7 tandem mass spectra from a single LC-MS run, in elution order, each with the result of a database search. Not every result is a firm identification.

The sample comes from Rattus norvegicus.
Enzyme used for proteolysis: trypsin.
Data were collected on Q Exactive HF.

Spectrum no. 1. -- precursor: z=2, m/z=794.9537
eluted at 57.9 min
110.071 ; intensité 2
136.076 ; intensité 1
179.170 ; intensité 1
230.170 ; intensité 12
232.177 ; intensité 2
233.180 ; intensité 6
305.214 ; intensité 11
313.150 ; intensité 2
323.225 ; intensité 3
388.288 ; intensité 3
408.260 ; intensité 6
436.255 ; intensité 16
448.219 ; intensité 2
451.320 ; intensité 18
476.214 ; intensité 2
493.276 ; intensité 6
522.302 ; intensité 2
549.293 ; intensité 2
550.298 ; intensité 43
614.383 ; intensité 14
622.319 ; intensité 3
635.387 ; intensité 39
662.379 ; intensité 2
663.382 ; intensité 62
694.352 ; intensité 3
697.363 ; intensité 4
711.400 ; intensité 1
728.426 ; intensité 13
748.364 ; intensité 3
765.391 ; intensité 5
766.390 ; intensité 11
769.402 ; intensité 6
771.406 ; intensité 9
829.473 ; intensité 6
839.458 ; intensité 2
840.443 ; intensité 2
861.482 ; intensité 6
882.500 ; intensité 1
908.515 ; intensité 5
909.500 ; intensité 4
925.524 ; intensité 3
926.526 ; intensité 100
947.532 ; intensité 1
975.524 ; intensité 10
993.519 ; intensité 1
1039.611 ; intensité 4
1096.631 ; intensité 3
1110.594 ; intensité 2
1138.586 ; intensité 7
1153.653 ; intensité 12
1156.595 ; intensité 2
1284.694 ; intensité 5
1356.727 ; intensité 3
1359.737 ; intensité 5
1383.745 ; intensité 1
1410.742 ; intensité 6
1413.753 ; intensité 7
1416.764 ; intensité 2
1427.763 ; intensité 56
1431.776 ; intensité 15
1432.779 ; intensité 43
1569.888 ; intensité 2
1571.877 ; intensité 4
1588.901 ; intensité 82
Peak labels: imm Y (136.076); whole tag (305.214); int. PTN (313.150); a_1 (408.260); b_1 (436.255); y_1 (451.320); int. PTNY (476.214); b_2 (493.276); a_3 (522.302); b_3 (550.298); y_2 (614.383); a_4 (635.387); b_4 (663.382); y_3-NH3 (711.400); y_3 (728.426); y_4 (829.473); b_6 (861.482); y_5-H2O (908.515); y_5-NH3 (909.500); y_5 (926.526); a_7 (947.532); b_7 (975.524); y_6 (1039.611); y_7 (1096.631); a_8 (1110.594); b_8 (1138.586); y_8 (1153.653); precursor (1588.901)
Possible sequences:
1. [TMTpro]-MGGIPTNYK[TMTpro], almost certain

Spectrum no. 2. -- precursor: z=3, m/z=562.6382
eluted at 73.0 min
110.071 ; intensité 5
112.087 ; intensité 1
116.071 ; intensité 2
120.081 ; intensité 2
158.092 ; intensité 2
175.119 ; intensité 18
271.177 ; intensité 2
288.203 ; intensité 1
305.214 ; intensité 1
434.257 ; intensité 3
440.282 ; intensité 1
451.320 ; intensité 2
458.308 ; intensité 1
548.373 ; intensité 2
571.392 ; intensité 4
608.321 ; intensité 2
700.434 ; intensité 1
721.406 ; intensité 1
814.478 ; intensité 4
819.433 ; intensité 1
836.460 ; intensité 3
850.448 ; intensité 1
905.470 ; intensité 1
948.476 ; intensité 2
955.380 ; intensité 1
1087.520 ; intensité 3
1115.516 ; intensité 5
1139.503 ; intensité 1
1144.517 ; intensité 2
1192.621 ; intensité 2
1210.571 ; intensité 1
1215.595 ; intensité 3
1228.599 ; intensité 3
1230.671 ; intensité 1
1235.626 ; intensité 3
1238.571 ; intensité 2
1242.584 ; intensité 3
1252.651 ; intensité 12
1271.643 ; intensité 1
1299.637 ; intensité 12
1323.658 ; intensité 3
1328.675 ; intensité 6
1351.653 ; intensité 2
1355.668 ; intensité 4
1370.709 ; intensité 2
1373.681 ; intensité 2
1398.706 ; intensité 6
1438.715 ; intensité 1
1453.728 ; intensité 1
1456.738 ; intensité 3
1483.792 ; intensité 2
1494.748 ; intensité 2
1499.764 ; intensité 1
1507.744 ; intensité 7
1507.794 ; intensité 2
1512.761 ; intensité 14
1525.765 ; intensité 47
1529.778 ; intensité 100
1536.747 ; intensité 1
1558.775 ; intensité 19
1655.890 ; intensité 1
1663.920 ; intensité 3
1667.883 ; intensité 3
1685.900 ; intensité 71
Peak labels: imm R-NH3 (112.087); y_1-NH3 (158.092); y_1 (175.119); y_2-NH3 (271.177); y_2 (288.203); whole tag (305.214); b_1 (434.257); y_4 (458.308); y_5 (571.392); b_3 (608.321); y_6 (700.434); b_4 (721.406); y_7 (814.478); y_8-NH3 (948.476); a_7 (1087.520); b_7 (1115.516); b_8 (1228.599); y_11-NH3 (1235.626); y_11 (1252.651); a_9 (1271.643); b_9 (1299.637); a_10 (1370.709); b_10 (1398.706); precursor (1685.900)
Possible sequences:
1. [TMTpro]-ESSIENEIAVLR plus a sodium ion in place of a proton (+21.982 Da), site not determined, highly likely

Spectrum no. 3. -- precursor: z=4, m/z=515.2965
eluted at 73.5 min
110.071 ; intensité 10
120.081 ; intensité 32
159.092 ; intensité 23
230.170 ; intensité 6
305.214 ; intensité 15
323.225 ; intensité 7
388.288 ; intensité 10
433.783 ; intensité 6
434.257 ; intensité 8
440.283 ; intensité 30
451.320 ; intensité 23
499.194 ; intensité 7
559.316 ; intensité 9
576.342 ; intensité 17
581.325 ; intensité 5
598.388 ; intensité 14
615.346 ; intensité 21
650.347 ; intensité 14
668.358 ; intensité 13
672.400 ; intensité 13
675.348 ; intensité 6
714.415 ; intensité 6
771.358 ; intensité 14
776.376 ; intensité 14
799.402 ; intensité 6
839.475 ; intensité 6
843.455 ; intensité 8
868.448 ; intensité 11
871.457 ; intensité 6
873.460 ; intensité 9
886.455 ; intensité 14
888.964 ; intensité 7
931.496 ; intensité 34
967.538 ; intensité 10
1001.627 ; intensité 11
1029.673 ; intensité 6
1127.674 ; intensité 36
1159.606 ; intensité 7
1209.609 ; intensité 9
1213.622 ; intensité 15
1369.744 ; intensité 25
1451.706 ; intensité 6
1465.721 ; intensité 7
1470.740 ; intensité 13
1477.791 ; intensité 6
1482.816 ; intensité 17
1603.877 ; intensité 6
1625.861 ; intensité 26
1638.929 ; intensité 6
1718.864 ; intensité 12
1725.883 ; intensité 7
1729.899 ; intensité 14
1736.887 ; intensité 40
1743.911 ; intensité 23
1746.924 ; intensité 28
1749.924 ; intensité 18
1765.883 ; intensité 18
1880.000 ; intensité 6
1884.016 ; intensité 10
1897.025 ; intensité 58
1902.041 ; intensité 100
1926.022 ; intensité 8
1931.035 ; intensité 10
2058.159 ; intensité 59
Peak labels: -
Possible sequences: none found

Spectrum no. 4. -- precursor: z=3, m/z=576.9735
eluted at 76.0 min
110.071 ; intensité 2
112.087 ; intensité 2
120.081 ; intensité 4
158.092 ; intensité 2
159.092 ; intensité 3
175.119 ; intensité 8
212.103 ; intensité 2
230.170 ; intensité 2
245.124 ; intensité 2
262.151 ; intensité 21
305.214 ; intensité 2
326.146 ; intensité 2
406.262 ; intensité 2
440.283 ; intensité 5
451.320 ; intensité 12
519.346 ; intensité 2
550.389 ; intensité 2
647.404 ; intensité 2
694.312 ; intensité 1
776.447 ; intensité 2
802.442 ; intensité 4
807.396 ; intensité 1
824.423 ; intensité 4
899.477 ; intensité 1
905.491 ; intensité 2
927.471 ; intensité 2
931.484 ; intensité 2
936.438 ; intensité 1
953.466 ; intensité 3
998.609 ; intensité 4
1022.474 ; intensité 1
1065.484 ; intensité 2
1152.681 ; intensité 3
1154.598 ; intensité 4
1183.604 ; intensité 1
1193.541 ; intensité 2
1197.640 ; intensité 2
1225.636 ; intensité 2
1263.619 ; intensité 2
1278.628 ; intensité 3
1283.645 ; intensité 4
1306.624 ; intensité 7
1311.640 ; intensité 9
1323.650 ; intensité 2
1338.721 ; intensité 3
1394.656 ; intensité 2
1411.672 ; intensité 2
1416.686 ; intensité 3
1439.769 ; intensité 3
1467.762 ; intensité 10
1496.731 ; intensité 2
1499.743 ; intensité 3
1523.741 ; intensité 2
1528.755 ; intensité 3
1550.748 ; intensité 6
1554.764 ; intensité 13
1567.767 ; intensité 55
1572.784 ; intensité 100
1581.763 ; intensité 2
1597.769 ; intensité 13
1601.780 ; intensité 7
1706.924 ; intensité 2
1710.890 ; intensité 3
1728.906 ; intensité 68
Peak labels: imm R-NH3 (112.087); y_1-NH3 (158.092); y_1 (175.119); y_2-NH3 (245.124); y_2 (262.151); whole tag (305.214); b_1 (406.262); b_2 (519.346); b_3 (647.404); b_4 (776.447); y_7 (802.442); a_5 (899.477); b_5 (927.471); y_8-NH3 (936.438); y_8 (953.466); y_9-NH3 (1065.484); b_7 (1154.598); y_10-NH3 (1193.541); a_8 (1197.640); b_8 (1225.636); y_11-NH3 (1306.624); y_11 (1323.650); b_9 (1338.721); a_10 (1439.769); b_10 (1467.762); precursor (1728.906)
Possible sequences:
1. [TMTpro]-TLQEEINALESR + a sodium ion in place of a proton (+21.982 Da) (site open), highly likely

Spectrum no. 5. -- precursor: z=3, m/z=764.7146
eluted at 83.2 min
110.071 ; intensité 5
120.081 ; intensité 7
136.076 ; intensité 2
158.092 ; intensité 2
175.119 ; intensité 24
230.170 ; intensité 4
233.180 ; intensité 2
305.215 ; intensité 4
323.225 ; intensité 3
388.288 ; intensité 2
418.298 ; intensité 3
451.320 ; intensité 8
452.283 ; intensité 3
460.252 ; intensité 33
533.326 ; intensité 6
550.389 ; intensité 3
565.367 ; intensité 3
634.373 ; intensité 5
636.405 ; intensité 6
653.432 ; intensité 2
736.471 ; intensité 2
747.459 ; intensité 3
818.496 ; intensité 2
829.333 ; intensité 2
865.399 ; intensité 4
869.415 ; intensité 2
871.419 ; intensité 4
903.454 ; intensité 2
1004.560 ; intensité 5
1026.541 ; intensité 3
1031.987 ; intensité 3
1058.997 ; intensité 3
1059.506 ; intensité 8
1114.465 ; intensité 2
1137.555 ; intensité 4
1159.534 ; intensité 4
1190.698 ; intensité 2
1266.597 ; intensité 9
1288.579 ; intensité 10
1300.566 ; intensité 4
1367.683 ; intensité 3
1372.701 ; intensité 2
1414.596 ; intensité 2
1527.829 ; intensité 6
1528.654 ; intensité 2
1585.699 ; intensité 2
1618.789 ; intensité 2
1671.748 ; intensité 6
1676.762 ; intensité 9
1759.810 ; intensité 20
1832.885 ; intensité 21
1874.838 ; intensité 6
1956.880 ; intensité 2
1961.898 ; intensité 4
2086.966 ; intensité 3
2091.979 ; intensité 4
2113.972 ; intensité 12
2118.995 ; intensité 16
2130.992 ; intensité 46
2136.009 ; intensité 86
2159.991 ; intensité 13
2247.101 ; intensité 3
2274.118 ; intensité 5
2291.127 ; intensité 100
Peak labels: imm F (120.081); y_1-NH3 (158.092); y_1 (175.119); whole tag (305.215); b_1 (418.298); y_4 (460.252); b_2 (533.326); b_3 (634.373); b_4 (747.459); b_5 (818.496); y_8 (903.454); b_7 (1004.560); y_10 (1137.555); y_11 (1288.579); y_14-NH3 (1528.654); b_12 (1618.789); y_16 (1759.810); b_14 (1832.885); y_17 (1874.838)
Possible sequences:
1. [TMTpro]-IDTIAADESFTQVDIGDR with a sodium ion in place of a proton (+21.982 Da) (unlocalised), highly likely

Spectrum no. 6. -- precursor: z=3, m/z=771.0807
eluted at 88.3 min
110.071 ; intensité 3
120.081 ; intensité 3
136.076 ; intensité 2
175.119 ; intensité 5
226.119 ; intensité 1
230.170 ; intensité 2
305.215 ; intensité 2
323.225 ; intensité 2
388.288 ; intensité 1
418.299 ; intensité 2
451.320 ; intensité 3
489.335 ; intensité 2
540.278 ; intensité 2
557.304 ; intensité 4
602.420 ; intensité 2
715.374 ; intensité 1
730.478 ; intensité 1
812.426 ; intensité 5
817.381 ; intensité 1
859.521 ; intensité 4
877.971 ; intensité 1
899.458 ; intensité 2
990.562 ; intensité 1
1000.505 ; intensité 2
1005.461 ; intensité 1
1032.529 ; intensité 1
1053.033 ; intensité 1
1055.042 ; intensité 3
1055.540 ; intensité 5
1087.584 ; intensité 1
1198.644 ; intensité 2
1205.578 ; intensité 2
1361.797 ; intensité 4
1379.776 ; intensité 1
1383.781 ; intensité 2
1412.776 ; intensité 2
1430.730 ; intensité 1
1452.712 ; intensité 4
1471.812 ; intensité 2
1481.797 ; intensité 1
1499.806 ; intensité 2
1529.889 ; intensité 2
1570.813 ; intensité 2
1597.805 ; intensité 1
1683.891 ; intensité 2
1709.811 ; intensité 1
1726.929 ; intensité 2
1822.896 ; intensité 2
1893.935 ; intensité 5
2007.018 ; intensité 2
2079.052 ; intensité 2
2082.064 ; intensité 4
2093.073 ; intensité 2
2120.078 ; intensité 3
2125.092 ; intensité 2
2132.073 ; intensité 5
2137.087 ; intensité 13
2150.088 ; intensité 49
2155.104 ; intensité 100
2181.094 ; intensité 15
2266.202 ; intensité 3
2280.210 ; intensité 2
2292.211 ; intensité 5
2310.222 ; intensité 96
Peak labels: -
Possible sequences: no peptide assigned

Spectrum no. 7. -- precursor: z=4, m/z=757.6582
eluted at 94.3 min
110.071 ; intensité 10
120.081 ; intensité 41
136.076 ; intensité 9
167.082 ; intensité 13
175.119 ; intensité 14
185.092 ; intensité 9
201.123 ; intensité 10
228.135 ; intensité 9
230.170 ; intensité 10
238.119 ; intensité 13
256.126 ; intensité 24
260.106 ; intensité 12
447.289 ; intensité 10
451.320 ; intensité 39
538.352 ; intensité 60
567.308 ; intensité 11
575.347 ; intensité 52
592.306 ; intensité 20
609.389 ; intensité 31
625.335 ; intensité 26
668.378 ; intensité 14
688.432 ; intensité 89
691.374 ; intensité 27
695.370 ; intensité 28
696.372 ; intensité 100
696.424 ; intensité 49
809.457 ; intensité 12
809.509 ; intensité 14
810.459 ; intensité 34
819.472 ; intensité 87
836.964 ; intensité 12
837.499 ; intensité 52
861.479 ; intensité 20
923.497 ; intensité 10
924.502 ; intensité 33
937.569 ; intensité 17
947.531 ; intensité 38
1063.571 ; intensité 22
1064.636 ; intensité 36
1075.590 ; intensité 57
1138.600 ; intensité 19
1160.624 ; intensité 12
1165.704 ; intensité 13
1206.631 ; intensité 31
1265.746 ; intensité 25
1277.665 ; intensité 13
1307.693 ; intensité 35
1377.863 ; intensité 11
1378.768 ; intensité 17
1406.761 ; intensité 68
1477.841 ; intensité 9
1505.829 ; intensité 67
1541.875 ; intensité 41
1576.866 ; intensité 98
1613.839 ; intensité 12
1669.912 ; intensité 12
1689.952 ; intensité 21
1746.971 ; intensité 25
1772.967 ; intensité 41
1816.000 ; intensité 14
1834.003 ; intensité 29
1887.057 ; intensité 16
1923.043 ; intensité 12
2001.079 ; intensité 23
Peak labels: b_2 (447.289); y_1 (451.320); y_2 (538.352); b_3 (575.347); y_3 (609.389); b_4 (688.432); y_4 (696.424); y_5 (809.509); b_5 (819.472); b_6 (947.531); y_8 (1064.636); b_7 (1075.590); b_8 (1206.631); b_9 (1277.665)
Possible sequences:
1. [TMTpro]-AAQLMQQMANSN[Deamidated]GSILPSALSASK[TMTpro], more likely than not
2. [TMTpro]-AAQLMQQMAN[Deamidated]SNGSILPSALSASK[TMTpro], less likely